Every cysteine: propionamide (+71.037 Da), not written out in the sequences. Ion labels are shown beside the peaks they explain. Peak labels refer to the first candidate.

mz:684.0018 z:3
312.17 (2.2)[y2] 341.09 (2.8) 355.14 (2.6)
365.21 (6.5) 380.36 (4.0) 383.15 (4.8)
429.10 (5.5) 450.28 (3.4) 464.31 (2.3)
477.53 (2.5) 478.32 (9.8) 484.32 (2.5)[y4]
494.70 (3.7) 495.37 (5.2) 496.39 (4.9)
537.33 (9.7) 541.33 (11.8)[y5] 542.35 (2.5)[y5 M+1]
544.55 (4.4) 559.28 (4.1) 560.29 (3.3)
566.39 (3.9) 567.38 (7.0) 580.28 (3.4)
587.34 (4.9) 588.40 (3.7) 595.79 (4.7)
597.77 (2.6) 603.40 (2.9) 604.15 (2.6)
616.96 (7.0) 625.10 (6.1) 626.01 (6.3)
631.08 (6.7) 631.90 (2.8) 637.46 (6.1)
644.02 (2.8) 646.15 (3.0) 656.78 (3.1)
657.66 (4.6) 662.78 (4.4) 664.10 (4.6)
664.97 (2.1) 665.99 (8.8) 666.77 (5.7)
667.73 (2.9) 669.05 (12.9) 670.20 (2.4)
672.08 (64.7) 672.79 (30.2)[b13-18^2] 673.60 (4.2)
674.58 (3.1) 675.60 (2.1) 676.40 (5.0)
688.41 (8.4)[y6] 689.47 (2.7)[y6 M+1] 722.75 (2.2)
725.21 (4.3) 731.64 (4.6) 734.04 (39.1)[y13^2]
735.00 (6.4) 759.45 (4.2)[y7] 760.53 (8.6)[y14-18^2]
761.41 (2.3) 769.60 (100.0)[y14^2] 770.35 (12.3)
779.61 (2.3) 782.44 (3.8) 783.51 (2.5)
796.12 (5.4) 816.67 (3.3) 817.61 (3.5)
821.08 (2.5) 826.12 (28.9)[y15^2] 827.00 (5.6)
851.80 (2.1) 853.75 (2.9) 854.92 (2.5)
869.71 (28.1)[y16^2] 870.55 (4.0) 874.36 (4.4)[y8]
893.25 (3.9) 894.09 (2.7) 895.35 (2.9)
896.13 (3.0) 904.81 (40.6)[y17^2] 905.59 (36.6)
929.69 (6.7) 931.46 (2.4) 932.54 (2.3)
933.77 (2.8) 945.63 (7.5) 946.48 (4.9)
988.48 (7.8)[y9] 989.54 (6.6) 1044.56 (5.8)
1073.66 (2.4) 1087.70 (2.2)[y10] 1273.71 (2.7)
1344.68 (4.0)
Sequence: QLASLADTYVNDAFGTAHR
Confidence: confident
PTMs: none | Monoisotopic mass: 2048.9916 Da | Error: -3.9 ppm | Matched intensity: 41% | Backbone bonds with an ion: 13 of 18 | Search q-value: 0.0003 | Neutral mass: 2048.984 Da | Order not fixed by the main ion series: Q1-L2, D7-Y9, T16-A17, H18-R19

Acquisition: Experimental condition: run type: fraction series; organism: Methanosaeta and Candidatus Velamenicoccus archaeovorus (enrichment culture); material: cells; medium: methanogenic medium with limonene as carbon source; extract: 10 000 S pellet (10kS cells); fraction: gel slice 10. Peptides were produced with trypsin as the protease. Which instrument and fragmentation? LTQ Orbitrap Velos and CID. Fragment m/z values are accurate only to about 0.5.